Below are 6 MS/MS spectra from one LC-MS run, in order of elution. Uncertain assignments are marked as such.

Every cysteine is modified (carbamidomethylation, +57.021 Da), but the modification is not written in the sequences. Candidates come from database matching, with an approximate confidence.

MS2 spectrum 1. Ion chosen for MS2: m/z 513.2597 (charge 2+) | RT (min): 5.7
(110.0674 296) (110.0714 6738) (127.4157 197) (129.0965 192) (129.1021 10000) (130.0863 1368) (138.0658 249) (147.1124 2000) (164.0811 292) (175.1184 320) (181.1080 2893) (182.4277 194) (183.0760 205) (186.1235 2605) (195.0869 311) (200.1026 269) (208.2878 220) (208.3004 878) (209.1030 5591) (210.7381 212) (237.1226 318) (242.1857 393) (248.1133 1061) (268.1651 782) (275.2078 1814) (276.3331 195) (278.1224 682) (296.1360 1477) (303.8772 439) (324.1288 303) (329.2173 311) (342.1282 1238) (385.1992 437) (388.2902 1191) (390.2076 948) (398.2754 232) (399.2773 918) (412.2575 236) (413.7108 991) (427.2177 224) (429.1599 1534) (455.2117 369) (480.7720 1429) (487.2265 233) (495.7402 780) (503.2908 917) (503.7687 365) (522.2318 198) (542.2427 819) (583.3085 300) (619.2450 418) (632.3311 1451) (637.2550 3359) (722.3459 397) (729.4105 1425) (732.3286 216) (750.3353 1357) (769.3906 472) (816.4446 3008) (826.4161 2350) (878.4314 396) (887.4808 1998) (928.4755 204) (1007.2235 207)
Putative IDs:
* AQGHELGASR	0.90
Matched peaks: H immonium 110.0714 | y8 826.4161 | y6 632.3311 | y8²⁺ 413.7108 | y4 390.2076 | y5 503.2908 | y7 769.3906 | y7²⁺ 385.1992 | y1 175.1184 | internal-GHE 324.1288 | b2 200.1026 | b2-NH3 183.0760

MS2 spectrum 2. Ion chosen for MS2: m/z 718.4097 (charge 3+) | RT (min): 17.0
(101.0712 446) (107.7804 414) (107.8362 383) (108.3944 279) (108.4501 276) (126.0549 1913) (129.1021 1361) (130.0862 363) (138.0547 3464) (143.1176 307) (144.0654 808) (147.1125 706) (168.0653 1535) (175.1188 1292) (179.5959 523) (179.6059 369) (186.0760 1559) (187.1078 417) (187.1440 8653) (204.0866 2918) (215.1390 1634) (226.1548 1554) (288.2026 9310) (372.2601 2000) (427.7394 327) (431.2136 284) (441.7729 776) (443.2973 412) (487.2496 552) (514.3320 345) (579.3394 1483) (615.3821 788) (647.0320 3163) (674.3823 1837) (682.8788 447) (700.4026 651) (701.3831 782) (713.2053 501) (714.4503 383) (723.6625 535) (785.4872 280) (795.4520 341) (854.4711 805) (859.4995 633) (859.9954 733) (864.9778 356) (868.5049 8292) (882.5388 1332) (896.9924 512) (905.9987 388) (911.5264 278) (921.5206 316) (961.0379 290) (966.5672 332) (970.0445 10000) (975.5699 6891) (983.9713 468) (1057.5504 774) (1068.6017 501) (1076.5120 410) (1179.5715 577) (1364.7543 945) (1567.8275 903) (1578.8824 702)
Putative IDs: unidentified

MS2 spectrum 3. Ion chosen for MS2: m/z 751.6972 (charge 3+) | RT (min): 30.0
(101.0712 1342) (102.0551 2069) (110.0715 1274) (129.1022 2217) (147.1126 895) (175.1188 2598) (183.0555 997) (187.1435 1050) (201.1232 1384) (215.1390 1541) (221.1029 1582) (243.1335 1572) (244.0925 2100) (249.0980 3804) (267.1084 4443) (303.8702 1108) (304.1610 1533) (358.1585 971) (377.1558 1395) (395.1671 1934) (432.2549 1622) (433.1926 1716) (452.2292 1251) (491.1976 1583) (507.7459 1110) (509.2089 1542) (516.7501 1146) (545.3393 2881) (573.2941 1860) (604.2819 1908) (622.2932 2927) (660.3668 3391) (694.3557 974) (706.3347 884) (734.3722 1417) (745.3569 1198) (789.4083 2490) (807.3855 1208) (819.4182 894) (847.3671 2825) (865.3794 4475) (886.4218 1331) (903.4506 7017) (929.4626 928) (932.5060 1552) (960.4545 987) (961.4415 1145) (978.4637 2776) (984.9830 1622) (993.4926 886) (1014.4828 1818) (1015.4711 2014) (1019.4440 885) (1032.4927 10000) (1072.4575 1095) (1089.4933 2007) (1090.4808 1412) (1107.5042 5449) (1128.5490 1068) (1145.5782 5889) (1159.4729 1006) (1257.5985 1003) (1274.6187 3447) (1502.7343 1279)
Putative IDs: unknown

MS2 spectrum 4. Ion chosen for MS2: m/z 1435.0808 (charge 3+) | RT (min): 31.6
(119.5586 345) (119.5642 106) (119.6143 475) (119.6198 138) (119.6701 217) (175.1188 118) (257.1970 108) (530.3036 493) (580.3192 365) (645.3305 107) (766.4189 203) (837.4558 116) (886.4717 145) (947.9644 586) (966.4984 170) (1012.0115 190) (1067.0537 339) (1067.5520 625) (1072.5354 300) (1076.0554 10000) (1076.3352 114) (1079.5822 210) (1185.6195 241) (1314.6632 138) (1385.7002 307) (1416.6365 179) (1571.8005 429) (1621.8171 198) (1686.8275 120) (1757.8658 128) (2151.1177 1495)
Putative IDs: no confident match

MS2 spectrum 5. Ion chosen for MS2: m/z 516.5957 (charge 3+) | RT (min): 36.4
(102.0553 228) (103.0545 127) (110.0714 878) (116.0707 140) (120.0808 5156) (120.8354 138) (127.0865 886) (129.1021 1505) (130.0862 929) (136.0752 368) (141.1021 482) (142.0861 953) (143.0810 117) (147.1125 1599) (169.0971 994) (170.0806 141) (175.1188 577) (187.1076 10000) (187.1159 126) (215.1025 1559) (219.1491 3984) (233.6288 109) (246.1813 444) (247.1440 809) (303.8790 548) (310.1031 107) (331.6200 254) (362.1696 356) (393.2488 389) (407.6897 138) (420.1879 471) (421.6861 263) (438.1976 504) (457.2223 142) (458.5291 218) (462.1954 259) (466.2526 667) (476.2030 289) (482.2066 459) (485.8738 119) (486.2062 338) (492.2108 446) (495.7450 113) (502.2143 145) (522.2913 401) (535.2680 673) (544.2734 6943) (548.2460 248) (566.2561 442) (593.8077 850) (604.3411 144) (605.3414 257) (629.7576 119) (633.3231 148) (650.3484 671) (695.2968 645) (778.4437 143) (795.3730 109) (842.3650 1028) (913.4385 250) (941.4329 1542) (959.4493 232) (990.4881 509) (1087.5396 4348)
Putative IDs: not identified

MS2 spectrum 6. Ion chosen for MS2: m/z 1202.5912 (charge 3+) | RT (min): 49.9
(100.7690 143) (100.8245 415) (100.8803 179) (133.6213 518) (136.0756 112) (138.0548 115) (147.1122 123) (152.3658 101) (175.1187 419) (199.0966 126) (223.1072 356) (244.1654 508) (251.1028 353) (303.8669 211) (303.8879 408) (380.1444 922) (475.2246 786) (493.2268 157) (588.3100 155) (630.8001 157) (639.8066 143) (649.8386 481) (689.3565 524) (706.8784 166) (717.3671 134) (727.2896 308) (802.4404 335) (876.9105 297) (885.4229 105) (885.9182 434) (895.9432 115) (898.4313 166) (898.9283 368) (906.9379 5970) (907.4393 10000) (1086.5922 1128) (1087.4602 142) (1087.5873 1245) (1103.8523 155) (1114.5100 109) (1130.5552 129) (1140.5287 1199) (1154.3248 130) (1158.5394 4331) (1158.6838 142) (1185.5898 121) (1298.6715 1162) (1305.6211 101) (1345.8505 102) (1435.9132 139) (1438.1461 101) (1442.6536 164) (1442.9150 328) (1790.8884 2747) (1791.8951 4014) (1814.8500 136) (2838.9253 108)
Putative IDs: no confident match

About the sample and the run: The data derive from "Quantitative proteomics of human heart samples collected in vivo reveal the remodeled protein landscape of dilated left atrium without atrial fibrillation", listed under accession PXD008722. The sample material stems from Homo sapiens. The sample: material: right atrium biopsy; clinical group: mitral valve regurgitation; fraction: 8. enzyme=trypsin. Acquisition: HCD on Q Exactive.